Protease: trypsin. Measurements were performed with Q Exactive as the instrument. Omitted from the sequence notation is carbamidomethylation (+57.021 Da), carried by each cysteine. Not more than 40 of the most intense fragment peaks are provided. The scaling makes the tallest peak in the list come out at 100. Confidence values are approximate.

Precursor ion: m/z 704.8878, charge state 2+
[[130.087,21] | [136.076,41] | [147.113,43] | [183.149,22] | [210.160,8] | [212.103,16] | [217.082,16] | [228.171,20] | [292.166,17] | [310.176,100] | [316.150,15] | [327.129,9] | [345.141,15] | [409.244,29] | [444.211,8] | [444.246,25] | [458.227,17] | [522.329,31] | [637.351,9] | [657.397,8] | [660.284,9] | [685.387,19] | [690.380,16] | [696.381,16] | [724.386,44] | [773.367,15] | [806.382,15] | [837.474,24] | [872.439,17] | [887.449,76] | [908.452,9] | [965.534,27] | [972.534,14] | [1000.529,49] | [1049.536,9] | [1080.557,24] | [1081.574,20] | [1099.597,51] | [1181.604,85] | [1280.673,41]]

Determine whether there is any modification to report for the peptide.
No modification to report.

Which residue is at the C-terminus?
K, lysine.

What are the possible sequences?
KVTDQISDIVYK, probability 0.99

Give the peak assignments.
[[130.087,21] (y1-17) | [136.076,41] (Y immonium) | [147.113,43] (y1) | [183.149,22] (unassigned) | [210.160,8] (b2-18) | [212.103,16] (unassigned) | [217.082,16] (int TD) | [228.171,20] (b2) | [292.166,17] (y2-18) | [310.176,100] (y2) | [316.150,15] (int VTD) | [327.129,9] (int TDQ-18) | [345.141,15] (int TDQ) | [409.244,29] (y3) | [444.211,8] (int VTDQ) | [444.246,25] (b4) | [458.227,17] (int TDQI) | [522.329,31] (y4) | [637.351,9] (y5) | [657.397,8] (a6) | [660.284,9] (unassigned) | [685.387,19] (b6) | [690.380,16] (unassigned) | [696.381,16] (parent-17^2) | [724.386,44] (y6) | [773.367,15] (unassigned) | [806.382,15] (unassigned) | [837.474,24] (y7) | [872.439,17] (unassigned) | [887.449,76] (b8) | [908.452,9] (unassigned) | [965.534,27] (y8) | [972.534,14] (a9) | [1000.529,49] (b9) | [1049.536,9] (unassigned) | [1080.557,24] (y9) | [1081.574,20] (unassigned) | [1099.597,51] (b10) | [1181.604,85] (y10) | [1280.673,41] (y11)]